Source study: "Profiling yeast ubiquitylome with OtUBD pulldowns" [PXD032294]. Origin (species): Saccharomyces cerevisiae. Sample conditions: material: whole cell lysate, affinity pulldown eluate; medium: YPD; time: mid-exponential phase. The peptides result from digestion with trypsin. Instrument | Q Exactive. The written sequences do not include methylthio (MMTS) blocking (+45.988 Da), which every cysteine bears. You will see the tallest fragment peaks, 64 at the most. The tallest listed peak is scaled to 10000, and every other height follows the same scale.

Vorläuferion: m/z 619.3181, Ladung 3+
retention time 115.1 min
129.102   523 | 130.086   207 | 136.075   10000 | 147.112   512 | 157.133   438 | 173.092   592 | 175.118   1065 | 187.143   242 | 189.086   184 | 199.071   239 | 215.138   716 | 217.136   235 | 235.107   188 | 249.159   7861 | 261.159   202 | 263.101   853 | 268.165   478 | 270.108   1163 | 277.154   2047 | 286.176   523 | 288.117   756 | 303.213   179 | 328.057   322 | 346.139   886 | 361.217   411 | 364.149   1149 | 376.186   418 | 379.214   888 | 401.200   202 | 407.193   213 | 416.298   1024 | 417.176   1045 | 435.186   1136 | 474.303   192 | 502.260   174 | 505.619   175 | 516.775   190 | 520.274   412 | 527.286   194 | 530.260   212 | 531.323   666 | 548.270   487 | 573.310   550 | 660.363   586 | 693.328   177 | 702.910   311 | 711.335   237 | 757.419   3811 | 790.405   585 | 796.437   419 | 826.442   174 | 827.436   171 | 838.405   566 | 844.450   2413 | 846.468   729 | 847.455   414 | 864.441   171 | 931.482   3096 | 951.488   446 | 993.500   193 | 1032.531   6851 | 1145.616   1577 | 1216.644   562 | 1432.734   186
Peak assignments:
136.075 immonium Y
173.092 internal-TA
175.118 y1
187.143 internal-IT-CO
189.086 internal-TS
215.138 internal-IT
235.107 internal-FD-CO
249.159 a2
261.159 internal-LF
263.101 internal-FD
268.165 internal-TAI-H2O
270.108 internal-DTA-H2O
277.154 b2
286.176 internal-TAI
288.117 internal-DTA
303.213 y2
346.139 internal-FDT-H2O
364.149 internal-FDT
376.186 internal-LFD
379.214 y6++
401.200 internal-DTAI
416.298 y3
435.186 internal-FDTA
516.775 y9++
531.323 y4
573.310 y10++
660.363 y5
693.328 b6-H2O
711.335 b6
757.419 y6
790.405 y14++
826.442 y7-H2O
844.450 y7
931.482 y8
1032.531 y9
1145.616 y10
1216.644 y11
1432.734 y13
Match: YLFDTAITSSPEDIKR (almost certain)
Modifications: none; Calculated monoisotopic mass: 1854.9363 Da; Intensity explained: 85%; Cleavages seen: 13 of 15; Species: Saccharomyces cerevisiae; Residues the ladder does not order: Y1-L2, D4-T5